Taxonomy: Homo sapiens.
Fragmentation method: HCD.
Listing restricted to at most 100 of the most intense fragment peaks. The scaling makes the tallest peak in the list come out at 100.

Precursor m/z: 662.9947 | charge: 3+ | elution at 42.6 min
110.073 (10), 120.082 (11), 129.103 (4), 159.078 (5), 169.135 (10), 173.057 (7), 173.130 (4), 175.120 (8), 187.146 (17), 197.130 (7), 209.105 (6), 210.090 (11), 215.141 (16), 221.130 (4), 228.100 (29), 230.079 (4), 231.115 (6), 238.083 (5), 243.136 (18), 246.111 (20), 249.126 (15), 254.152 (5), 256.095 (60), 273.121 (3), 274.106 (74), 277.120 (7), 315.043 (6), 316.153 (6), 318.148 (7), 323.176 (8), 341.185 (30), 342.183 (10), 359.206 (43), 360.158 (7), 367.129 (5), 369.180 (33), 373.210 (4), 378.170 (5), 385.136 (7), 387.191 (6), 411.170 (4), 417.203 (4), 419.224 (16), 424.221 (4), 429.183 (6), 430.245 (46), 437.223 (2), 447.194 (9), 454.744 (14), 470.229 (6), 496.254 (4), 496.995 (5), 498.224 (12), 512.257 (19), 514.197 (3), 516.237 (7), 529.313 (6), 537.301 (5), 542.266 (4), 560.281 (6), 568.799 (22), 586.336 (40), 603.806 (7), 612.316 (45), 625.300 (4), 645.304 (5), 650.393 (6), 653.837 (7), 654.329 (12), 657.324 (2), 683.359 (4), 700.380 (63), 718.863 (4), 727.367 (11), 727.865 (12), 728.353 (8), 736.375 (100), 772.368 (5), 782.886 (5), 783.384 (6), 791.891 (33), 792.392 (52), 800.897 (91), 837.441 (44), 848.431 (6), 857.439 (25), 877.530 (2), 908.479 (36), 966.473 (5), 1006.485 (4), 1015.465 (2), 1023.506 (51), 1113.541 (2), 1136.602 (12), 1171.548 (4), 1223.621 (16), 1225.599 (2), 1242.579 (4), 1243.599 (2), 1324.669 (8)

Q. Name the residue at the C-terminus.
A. R (arginine).

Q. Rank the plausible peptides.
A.
1. DGTIEFTSIDAHNGVAPSR (prob. 0.99)

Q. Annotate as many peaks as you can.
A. y14^2 at 736.375 | y15^2 at 800.897 | b3 at 274.106 | y7 at 700.380 | b3-18 at 256.095 | y15-18^2+i at 792.392 | y10 at 1023.506 | y4 at 430.245 | y12^2 at 612.316 | y8 at 837.441 | y3 at 359.206 | y6 at 586.336 | y9 at 908.479 | b4-18 at 369.180 | y15-18^2 at 791.891 | y16^2 at 857.439 | y11^2 at 568.799 | a3 at 246.111 | y10^2 at 512.257 | IE internal at 243.136 | TI-28 internal at 187.146 | y12 at 1223.621 | y8^2 at 419.224 | TI internal at 215.141 | FT internal at 249.126 | y9^2 at 454.744 | y11 at 1136.602 | y13-17^2 at 654.329 | b5-18 at 498.224 | y14-17^2 at 727.865 | imm F at 120.082 | y14-18^2 at 727.367 | imm H at 110.073 | y3-17 at 342.183 | y13 at 1324.669 | y1 at 175.120 | b2 at 173.057 | EFT-18 internal at 360.158 | y12-17^2 at 603.806 | y13-18^2 at 653.837 | EF internal at 277.120 | TI-18 internal at 197.130 | b5 at 516.237 | y5 at 529.313 | SID internal at 316.153 | b4 at 387.191 | FT-18 internal at 231.115 | AH internal at 209.105 | y11-17^2 at 560.281 | y16-18^2 at 848.431 | EFT internal at 378.170 | GT internal at 159.078 | TSID internal at 417.203 | y10-17 at 1006.485 | FT-28 internal at 221.130 | y7-17 at 683.359 | precursor-17^3 at 657.324